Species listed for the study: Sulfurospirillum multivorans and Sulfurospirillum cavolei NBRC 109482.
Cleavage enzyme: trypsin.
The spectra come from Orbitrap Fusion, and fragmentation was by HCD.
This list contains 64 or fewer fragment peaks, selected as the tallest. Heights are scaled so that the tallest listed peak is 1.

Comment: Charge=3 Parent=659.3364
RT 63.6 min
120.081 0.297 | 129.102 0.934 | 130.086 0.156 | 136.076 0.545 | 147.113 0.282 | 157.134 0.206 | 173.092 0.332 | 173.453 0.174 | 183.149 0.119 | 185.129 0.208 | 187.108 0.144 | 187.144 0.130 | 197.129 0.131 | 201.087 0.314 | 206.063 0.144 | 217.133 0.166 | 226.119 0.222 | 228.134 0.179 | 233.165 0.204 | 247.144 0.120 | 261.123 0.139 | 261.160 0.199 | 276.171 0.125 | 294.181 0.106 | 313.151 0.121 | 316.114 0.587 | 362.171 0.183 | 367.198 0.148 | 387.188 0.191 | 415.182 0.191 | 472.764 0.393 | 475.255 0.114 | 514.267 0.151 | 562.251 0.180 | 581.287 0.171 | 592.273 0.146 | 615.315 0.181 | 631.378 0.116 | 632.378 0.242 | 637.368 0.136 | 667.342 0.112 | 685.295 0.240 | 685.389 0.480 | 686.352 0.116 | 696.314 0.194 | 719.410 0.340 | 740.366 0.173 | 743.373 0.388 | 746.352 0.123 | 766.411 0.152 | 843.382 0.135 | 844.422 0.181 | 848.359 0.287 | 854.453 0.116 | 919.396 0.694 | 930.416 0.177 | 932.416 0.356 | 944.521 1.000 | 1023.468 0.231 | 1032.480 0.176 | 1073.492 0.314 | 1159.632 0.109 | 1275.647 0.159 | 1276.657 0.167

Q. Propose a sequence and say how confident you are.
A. VHN[Deamidated]GEFYALPQSPQLFK
Estimated confidence: 0.90

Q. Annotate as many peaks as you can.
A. immonium F 120.081 | y1-H2O 129.102 | y1-NH3 130.086 | immonium Y 136.076 | y1 147.113 | y2-H2O 276.171 | y2 294.181 | internal-PQS 313.151 | y8^2+ 472.764 | y5 632.378 | b6 685.295 | y6 719.410 | b7 848.359 | b8 919.396 | y8 944.521 | b9 1032.480

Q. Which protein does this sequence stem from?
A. Aspartate--tRNA(Asp/Asn) ligase (aspS, A0AA86AJZ6, Sulfurospirillum multivorans), residues 184 to 200.